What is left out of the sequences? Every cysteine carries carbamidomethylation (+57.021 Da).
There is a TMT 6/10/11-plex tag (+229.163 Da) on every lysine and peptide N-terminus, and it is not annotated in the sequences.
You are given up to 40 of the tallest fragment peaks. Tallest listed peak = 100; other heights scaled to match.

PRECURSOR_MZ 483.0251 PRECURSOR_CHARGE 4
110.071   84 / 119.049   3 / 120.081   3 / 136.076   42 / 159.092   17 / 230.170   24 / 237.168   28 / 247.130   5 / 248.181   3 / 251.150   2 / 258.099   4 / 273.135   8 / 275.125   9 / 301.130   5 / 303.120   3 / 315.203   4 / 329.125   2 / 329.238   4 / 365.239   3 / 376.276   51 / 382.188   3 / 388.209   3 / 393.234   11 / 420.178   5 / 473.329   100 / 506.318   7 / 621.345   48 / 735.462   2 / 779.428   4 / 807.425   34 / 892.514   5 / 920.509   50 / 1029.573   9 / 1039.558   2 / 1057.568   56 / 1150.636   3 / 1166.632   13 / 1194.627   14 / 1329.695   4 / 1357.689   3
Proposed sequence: YLDWIHHYVPK (firm, 99%)
Modified residues: only the fixed ones; Formula: C89[13C]8H139N19[15N]2O20; Calculated monoisotopic mass: 1928.0714 Da; Mass error: -0.1 ppm; Backbone bonds with an ion: 10 of 10; Cleavage: one end was not made by the enzyme
What each peak is:
110.071   84 = immonium H / 119.049   3 = unassigned / 120.081   3 = unassigned / 136.076   42 = immonium Y / 159.092   17 = immonium W / 230.170   24 = cleaved tag / 237.168   28 = y2++ / 247.130   5 = internal HH-CO / 248.181   3 = unassigned / 251.150   2 = internal IH / 258.099   4 = unassigned / 273.135   8 = internal HY-CO / 275.125   9 = internal HH / 301.130   5 = internal HY / 303.120   3 = unassigned / 315.203   4 = unassigned / 329.125   2 = unassigned / 329.238   4 = unassigned / 365.239   3 = a1 / 376.276   51 = y1 / 382.188   3 = unassigned / 388.209   3 = internal IHH / 393.234   11 = b1 / 420.178   5 = unassigned / 473.329   100 = y2 / 506.318   7 = b2 / 621.345   48 = b3 / 735.462   2 = y4 / 779.428   4 = a4 / 807.425   34 = b4 / 892.514   5 = a5 / 920.509   50 = b5 / 1029.573   9 = a6 / 1039.558   2 = b6-H2O / 1057.568   56 = b6 / 1150.636   3 = unassigned / 1166.632   13 = a7 / 1194.627   14 = b7 / 1329.695   4 = a8 / 1357.689   3 = b8

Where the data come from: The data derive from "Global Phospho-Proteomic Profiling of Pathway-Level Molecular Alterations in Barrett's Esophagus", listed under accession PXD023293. Organism(s): Homo sapiens. The proteins underwent trypsin digestion. The instrument was Q Exactive HF-X. Note that fragments of known charge are reported as if singly charged.